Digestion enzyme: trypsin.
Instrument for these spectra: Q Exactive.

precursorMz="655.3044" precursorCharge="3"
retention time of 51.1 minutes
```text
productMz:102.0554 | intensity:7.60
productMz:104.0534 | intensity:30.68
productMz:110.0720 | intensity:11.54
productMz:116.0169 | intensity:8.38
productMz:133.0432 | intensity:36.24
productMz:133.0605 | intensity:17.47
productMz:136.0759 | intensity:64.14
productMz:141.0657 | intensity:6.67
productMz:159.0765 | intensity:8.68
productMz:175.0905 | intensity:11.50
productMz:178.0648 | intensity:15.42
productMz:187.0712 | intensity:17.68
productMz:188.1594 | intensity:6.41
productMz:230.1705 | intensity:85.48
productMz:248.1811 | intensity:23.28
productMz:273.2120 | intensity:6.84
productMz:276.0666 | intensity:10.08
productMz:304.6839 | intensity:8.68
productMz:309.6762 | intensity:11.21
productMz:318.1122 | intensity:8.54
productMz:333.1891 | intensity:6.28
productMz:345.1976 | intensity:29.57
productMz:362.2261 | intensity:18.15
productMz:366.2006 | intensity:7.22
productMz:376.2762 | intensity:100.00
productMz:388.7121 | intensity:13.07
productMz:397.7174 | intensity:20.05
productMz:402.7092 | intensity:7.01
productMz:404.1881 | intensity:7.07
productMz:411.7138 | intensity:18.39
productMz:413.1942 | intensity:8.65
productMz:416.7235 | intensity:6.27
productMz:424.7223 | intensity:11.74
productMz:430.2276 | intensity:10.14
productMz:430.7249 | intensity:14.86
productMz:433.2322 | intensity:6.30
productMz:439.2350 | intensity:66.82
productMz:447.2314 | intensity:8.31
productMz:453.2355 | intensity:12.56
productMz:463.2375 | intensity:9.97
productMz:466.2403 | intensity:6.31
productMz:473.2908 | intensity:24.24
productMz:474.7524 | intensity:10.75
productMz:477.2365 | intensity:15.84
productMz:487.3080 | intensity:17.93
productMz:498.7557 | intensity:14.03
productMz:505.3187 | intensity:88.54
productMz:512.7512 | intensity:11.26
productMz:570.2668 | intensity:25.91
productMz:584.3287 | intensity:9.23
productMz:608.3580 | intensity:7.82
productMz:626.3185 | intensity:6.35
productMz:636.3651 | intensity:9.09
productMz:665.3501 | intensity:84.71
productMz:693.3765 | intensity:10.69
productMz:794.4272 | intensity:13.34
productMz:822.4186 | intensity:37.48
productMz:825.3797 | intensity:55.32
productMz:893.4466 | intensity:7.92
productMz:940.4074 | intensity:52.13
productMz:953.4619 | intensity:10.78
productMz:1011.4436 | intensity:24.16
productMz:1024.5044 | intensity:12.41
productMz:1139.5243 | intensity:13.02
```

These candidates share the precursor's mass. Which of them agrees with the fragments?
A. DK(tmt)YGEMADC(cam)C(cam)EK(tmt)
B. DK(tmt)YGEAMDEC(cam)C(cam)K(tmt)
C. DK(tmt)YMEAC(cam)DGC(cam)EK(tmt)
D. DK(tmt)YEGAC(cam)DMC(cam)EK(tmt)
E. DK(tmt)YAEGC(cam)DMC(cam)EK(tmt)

(A)
Matched b and y ions: 17 for A, 15 for B, 5 for C, 9 for D and 7 for E.

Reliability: confident
Identified fragments: 376.2762 (y1+); 505.3187 (y2+); 665.3501 (y3+); 825.3797 (y4+); 413.1942 (y4++); 940.4074 (y5+); 1011.4436 (y6+); 473.2908 (b2+); 693.3765 (b4+); 822.4186 (b5+); 411.7138 (b5++); 953.4619 (b6+); 477.2365 (b6++); 1024.5044 (b7+); 512.7512 (b7++); 1139.5243 (b8+); 570.2668 (b8++); 487.3080 (y2-H2O+); 404.1881 (y4-H2O++); 309.6762 (b3-H2O++); 402.7092 (b5-H2O++); 608.3580 (a3+); 794.4272 (a5+); 159.0765 (int. GE-CO); 187.0712 (int. GE); 276.0666 (int. DC(cam)); 318.1122 (int. GEM); 102.0554 (imm(E)); 104.0534 (imm(M)); 133.0432 (imm(C(cam))); 136.0759 (imm(Y)); 230.1705 (intact tag)